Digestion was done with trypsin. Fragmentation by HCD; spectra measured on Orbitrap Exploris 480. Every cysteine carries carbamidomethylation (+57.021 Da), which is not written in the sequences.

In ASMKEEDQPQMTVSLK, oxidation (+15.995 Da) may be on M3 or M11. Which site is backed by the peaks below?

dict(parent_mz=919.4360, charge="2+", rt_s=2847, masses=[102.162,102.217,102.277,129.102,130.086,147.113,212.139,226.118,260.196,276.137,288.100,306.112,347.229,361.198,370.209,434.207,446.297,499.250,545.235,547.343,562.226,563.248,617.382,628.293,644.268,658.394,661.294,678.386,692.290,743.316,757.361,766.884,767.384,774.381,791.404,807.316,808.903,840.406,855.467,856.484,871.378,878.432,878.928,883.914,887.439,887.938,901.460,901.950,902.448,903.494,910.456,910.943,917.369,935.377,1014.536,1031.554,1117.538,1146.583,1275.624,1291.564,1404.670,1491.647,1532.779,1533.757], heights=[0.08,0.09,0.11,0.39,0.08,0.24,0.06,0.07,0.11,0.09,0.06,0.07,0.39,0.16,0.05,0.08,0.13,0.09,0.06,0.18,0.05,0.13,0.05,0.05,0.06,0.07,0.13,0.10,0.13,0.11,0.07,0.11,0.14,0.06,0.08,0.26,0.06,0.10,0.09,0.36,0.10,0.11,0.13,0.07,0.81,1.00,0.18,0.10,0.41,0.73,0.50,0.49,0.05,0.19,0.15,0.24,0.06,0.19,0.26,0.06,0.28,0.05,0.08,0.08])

There is a fit between y8 at 903.494, y11 at 1275.624 and y12 at 1404.670 and M3, and none between y8 at 903.494, y11 at 1275.624 and y12 at 1404.670 and M11. It sits on M3: ASM(+15.99)KEEDQPQMTVSLK.

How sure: 0.99
Fragment annotation: 129.102: y1-H2O | 130.086: y1-NH3 | 147.113: y1 | 226.118: internal-QP | 260.196: y2 | 276.137: internal-M(+15.99)K | 288.100: b3-H2O | 306.112: b3 | 347.229: y3 | 370.209: b4-CH4SO | 434.207: b4 | 446.297: y4 | 499.250: b5-CH4SO | 545.235: b5-H2O | 547.343: y5 | 563.248: b5 | 628.293: b6-CH4SO | 678.386: y6 | 692.290: b6 | 743.316: b7-CH4SO | 766.884: y13(2+) | 767.384: y13(2+) 13C | 807.316: b7 | 840.406: y14(2+) | 871.378: b8-CH4SO | 883.914: y15(2+) | 887.439: parent-CH4SO(2+) | 887.938: parent-CH4SO(2+) 13C | 903.494: y8 | 917.369: b8-H2O | 935.377: b8 | 1014.536: y9-NH3 | 1031.554: y9 | 1146.583: y10 | 1275.624: y11 | 1404.670: y12 | 1491.647: b13